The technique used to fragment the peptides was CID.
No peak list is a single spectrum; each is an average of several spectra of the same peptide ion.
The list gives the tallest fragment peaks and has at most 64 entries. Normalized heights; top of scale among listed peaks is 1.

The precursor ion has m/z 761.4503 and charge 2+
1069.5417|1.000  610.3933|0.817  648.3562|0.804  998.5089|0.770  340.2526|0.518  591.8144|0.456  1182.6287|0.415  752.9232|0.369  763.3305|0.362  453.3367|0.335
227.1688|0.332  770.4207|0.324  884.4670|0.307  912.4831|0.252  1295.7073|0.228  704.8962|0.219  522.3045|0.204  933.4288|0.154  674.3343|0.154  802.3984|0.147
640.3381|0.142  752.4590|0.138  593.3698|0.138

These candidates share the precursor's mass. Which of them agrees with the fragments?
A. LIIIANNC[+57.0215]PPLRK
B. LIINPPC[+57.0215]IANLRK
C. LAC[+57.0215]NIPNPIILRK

A (LIIIANNC[+57.0215]PPLRK). Matched b and y ions stand at 15 for A, 7 for B and 1 for C.

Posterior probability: 0.99
Ion assignments: b2 at 227.1688, b3 at 340.2526, b4 at 453.3367, y10^2+ at 591.8144, y5-17 at 593.3698, y5 at 610.3933, y11^2+ at 648.3562, y12^2+ at 704.8962, b7 at 752.4590, parent-17^2+ at 752.9232, y6 at 770.4207, y7 at 884.4670, b8 at 912.4831, y8 at 998.5089, y9 at 1069.5417, y10 at 1182.6287, y11 at 1295.7073